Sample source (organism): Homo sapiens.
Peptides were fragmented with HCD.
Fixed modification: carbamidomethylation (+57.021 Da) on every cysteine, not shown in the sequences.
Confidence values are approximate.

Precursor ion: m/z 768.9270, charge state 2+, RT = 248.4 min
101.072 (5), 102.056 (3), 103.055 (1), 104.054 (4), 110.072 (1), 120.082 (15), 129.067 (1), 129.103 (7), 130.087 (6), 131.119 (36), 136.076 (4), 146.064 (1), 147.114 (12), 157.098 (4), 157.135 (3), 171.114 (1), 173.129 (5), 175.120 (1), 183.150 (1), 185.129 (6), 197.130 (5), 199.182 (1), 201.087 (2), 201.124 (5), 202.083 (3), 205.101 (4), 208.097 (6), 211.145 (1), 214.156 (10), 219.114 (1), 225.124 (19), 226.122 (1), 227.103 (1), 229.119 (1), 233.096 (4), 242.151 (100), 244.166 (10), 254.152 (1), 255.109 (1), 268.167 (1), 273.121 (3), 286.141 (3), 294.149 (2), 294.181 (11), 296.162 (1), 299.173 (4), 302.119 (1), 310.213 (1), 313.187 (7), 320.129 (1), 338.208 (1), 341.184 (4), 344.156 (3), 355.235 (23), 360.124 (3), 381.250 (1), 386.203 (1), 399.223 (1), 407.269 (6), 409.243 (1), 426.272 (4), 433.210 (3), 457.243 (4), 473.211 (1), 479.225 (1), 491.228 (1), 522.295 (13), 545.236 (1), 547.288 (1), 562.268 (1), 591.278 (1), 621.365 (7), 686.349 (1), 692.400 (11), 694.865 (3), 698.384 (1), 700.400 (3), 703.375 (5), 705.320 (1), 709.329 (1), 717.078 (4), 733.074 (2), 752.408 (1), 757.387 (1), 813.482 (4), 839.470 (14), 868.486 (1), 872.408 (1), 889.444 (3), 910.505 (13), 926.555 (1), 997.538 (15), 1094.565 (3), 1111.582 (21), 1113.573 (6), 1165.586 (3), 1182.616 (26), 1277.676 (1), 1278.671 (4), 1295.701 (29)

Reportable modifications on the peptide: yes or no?
No reportable modification.

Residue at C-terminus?
Lysine, symbol K.

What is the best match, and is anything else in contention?
LQLANSAFAVDLFK [confident]

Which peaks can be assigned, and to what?
m/z 101.072: imm Q
m/z 120.082: imm F
m/z 129.103: y1-H2O
m/z 130.087: y1-NH3
m/z 147.114: y1
m/z 157.135: internal LA-CO
m/z 171.114: internal AV
m/z 185.129: internal LA
m/z 201.124: internal DL-CO
m/z 202.083: internal NS
m/z 214.156: a2
m/z 219.114: internal AF
m/z 225.124: b2-NH3
m/z 229.119: internal DL
m/z 242.151: b2
m/z 255.109: internal ANS-H2O
m/z 273.121: internal ANS
m/z 286.141: internal AVD
m/z 294.181: y2
m/z 299.173: internal LAN
m/z 313.187: internal QLA
m/z 338.208: b3-NH3
m/z 344.156: internal ANSA
m/z 355.235: b3
m/z 386.203: internal LANS
m/z 399.223: internal AVDL
m/z 407.269: y3
m/z 409.243: b4-NH3
m/z 426.272: b4
m/z 433.210: internal FAVD
m/z 522.295: y4
m/z 547.288: y10-H2O(2+)
m/z 621.365: y5
m/z 692.400: y6
m/z 698.384: b7
m/z 703.375: y13-H2O(2+)
m/z 839.470: y7
m/z 910.505: y8
m/z 997.538: y9
m/z 1094.565: y10-NH3
m/z 1111.582: y10
m/z 1113.573: b11-NH3
m/z 1165.586: y11-NH3
m/z 1182.616: y11
m/z 1278.671: y12-NH3
m/z 1295.701: y12

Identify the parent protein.
Serpin B5 (SERPINB5, P36952), residues 4 to 17.